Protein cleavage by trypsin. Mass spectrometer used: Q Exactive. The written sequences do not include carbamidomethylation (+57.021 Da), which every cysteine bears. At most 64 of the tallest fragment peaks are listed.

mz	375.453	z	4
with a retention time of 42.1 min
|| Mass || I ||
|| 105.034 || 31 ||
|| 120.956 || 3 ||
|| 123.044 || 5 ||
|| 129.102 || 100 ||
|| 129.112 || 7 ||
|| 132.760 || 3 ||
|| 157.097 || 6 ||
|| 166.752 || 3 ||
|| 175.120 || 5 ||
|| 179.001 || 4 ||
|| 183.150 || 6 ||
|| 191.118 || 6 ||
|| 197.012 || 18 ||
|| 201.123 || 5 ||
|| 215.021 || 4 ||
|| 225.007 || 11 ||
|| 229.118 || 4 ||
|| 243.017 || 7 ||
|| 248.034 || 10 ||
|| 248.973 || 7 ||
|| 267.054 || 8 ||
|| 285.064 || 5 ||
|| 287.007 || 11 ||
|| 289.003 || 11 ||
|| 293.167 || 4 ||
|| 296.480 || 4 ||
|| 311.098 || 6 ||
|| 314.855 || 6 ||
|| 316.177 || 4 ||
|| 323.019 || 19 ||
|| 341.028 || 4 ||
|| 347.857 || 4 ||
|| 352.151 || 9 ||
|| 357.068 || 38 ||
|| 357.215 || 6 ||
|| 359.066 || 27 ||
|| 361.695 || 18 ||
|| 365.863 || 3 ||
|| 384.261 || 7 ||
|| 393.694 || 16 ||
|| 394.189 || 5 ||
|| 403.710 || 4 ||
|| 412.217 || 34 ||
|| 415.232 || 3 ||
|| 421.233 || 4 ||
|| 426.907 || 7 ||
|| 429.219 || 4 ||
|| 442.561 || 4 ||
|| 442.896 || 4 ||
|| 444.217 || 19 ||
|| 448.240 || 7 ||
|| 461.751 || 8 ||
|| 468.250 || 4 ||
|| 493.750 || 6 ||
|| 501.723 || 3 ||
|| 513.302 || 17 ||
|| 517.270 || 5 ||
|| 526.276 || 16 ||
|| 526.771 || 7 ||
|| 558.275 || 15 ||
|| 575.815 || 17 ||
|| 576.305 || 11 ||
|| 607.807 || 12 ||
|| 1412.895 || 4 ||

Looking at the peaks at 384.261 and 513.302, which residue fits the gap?
For a gap of 129.041, the match is glutamate (E), with residue mass 129.043.

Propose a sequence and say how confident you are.
GVKVEVTHRGNM(+15.99)R - strong, 95%

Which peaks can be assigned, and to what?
[(129.102, "a2"), (157.097, "b2"), (175.120, "y1"), (296.480, "y7(3+)"), (357.215, "b7(2+)"), (361.695, "y6-CH4SO(2+)"), (384.261, "b4"), (393.694, "y6(2+)"), (412.217, "y7-CH4SO(2+)"), (429.219, "y4-CH4SO"), (444.217, "y7(2+)"), (448.240, "y11(3+)"), (461.751, "y8-CH4SO(2+)"), (493.750, "y8(2+)"), (513.302, "b5"), (526.276, "y9-CH4SO(2+)"), (558.275, "y9(2+)"), (607.807, "y10(2+)")]